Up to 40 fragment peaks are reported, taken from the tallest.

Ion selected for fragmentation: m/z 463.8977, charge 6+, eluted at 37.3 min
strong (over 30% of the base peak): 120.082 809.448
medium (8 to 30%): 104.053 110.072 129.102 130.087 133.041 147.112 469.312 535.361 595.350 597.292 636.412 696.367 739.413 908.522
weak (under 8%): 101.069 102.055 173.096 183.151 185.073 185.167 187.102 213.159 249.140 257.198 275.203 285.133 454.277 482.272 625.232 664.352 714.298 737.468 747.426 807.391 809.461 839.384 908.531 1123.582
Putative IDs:
1. LVRPEVDVMC(cam)TAFHDNEETFLKK (prob. 0.90)
Molecular formula: C122H192N32O38S2
Mass error: -3.3 ppm
Matched intensity: 72%
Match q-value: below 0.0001
From protein: Albumin (ALB, P02768)
Residues: 139-161
Order not shown by the fragments: L1-V2, R3-E5, V6-D7, M9-H14, D15-E18, F20-L21
Marked peaks: 147.112 y1 +K | 275.203 y2 +K | 535.361 y4 +FL | 636.412 y5 +T | 1123.582 y9 | 213.159 b2 +LV | 595.350 b5 +RPE | 809.448 b7 +VD | 908.522 b8 +V | 129.102 y1-H2O | 130.087 y1-NH3 | 257.198 y2-H2O | 747.426 y6-H2O | 185.167 a2 | 285.133 internal-FH | 482.272 internal-VRPE | 102.055 E immonium | 104.053 M immonium | 110.072 H immonium | 120.082 F immonium | 133.041 C(cam) immonium

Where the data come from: The study covers Homo sapiens and Trypanosoma cruzi cruzi. Peptides were produced with trypsin as the protease. Source instrument: TripleTOF 6600.